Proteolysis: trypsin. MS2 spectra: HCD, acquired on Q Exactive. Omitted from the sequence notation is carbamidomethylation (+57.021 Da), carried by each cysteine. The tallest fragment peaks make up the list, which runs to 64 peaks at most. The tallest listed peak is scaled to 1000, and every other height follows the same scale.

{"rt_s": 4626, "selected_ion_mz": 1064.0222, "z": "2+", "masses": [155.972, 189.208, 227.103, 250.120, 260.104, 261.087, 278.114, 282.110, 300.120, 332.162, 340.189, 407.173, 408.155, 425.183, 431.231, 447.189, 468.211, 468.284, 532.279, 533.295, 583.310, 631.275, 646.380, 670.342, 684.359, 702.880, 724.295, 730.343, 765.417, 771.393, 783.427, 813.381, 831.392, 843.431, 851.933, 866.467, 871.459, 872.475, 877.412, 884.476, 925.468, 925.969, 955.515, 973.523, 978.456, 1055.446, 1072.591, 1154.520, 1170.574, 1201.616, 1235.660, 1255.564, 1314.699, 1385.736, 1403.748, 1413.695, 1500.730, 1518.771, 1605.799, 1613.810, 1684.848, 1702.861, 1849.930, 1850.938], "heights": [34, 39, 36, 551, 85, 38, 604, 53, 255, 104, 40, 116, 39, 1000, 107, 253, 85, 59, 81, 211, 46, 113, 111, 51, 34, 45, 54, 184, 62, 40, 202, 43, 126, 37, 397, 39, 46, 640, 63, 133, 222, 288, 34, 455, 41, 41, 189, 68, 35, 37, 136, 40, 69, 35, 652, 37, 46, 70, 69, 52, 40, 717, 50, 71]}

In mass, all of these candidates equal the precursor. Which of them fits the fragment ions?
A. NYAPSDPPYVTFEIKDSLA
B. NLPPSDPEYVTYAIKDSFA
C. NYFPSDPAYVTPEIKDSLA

It is C, NYFPSDPAYVTPEIKDSLA. Ion matches (b and y): 5 for A, 0 for B and 19 for C.

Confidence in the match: 0.99
Peak annotations: internal PE 227.103; a2+ 250.120; b2-H2O+ 260.104; b2-NH3+ 261.087; b2+ 278.114; internal PSD-H2O 282.110; internal PSD 300.120; internal FPS 332.162; internal PEI 340.189; b3-H2O+ 407.173; b3-NH3+ 408.155; b3+ 425.183; internal PAYV 431.231; internal FPSD 447.189; internal PSDPA 468.211; internal PEIK 468.284; internal PAYVT 532.279; y5+ 533.295; internal PEIKD 583.310; internal PSDPAY 631.275; y6+ 646.380; internal PEIKDS 670.342; b6+ 724.295; y16++ 851.933; y8+ 872.475; y17++ 925.468; y17++ 13C 925.969; y9-H2O+ 955.515; y9+ 973.523; b9+ 1055.446; y10+ 1072.591; b10+ 1154.520; y11+ 1235.660; b11+ 1255.564; y13-H2O+ 1385.736; y13+ 1403.748; y14+ 1518.771; y15+ 1605.799; y16-H2O+ 1684.848; y16+ 1702.861; y17+ 1849.930; y17+ 13C 1850.938